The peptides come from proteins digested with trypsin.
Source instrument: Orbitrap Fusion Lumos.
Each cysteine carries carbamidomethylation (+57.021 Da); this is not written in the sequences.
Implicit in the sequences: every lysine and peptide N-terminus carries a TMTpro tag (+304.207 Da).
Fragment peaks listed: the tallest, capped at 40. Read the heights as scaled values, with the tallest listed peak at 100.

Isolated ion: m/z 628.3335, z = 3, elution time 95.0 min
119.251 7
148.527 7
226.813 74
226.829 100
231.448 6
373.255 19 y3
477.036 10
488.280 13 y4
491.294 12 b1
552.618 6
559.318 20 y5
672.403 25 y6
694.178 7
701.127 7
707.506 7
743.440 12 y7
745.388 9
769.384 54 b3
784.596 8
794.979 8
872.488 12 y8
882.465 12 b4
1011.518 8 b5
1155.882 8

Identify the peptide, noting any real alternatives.
#1 WYDLEEALADVVR | 0.99

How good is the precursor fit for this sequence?
Calculation gives m/z 628.3338, hence an error of -0.6 ppm.